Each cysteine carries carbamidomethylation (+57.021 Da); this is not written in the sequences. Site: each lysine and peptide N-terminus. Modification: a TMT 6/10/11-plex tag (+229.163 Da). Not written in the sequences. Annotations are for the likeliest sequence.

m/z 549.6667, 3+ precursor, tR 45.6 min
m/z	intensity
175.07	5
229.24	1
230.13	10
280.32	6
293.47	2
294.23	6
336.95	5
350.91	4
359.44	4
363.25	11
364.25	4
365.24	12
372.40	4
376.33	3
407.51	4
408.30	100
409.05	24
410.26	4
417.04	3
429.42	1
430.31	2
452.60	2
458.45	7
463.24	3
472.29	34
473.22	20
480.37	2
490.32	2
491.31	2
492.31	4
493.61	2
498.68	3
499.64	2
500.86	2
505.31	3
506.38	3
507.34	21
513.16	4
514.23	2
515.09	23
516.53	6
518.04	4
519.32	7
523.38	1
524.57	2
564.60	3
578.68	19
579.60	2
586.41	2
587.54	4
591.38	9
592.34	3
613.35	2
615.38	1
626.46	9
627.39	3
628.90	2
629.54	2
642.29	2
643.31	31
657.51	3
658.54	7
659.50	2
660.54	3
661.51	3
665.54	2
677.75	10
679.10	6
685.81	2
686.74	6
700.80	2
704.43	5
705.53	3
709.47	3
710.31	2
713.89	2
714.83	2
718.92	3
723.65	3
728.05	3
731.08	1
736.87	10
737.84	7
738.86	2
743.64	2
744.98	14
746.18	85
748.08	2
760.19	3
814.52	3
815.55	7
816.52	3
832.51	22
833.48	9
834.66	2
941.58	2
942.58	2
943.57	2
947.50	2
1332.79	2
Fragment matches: 175.07 -> y1+; 363.25 -> y3+; 492.31 -> y4+; 591.38 -> y5+; 704.43 -> y6+; 832.51 -> y7+; 417.04 -> y7++; 947.50 -> y8+; 587.54 -> b1+; 815.55 -> b3+; 408.30 -> b3++; 472.29 -> b4++; 578.68 -> b6++; 643.31 -> b7++; 736.87 -> b9++; 677.75 -> b8-H2O++; 364.25 -> y3+ M+1; 592.34 -> y5+ M+1; 705.53 -> y6+ M+1; 816.52 -> b3+ M+1; 833.48 -> y7+ M+1
Top hit: KIDQIVESTR
Est. probability: 99%
Other candidates: none
Error: +0.9 ppm
Observed mass: 1645.978 Da
Order not shown by the fragments: S8-T9

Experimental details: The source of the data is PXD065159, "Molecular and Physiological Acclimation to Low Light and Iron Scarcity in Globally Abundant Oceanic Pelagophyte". Sample: Pelagomonas calceolata. Proteins were proteolysed with trypsin. Fragmentation by CID; spectra measured on LTQ Orbitrap Velos. The fragment scans are low resolution (about ±0.5 m/z).